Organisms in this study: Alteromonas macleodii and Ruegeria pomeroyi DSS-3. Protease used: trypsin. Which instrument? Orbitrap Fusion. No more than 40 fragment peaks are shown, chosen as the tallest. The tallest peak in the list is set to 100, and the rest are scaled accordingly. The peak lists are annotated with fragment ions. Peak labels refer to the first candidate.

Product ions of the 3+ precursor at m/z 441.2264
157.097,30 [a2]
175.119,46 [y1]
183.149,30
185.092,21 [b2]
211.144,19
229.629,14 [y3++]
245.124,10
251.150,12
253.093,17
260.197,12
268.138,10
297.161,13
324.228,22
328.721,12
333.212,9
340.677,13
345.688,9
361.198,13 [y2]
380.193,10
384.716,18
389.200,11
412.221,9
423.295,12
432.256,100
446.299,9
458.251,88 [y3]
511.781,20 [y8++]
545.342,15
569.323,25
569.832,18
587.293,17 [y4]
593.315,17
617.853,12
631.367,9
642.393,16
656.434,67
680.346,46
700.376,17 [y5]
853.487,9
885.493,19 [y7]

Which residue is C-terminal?
R = arginine.

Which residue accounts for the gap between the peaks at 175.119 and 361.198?
The peaks are 186.079 apart, matching tryptophan (W) with residue mass 186.079.

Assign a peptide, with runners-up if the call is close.
1. SPDHGKLEPWR (confidence 99%)

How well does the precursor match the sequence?
With a calculated m/z of 441.2264, the error comes to -0.1 ppm.

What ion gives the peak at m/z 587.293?
The m/z 587.293 peak is y4, meaning the last 4 residues (EPWR), charge 1+.